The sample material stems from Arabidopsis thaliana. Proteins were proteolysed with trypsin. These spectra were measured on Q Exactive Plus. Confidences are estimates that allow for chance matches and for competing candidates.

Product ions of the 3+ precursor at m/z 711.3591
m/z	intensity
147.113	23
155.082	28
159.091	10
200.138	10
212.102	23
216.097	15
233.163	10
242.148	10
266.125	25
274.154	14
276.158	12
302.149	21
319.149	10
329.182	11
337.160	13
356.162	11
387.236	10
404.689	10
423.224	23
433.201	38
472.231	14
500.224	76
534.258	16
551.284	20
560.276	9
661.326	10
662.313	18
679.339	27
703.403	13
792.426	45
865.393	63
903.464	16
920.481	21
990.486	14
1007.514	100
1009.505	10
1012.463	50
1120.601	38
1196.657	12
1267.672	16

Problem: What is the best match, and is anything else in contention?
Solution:
1. HQAYPNPGFISQLQQFEK (confidence 0.99)

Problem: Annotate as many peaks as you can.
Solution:
147.11: y1
276.16: y2
423.22: y3
551.28: y4
679.34: y5
792.43: y6
920.48: y7
1007.51: y8
1120.60: y9
1267.67: y10
266.13: b2
337.16: b3
500.22: b4
356.16: b6(2+)
404.69: b7(2+)
865.39: b8
433.20: b8(2+)
1012.46: b9
534.26: y4-17
661.33: y5-18
662.31: y5-17
903.46: y7-17
990.49: y8-17
319.15: b3-18
472.23: a4
155.08: int(PG)
212.10: int(PN)
216.10: int(SQ)
242.15: int(QL)
302.15: int(PGF)
329.18: int(ISQ)

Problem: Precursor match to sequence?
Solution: m/z (calc) = 711.3568; error = +3.2 ppm.

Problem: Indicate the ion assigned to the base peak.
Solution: What appears at m/z 1007.514 is y8, namely the last 8 residues (SQLQQFEK), charge 1+.

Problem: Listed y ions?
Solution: y1, y2, y3, y4, y5, y6, y7, y8, y9 and y10.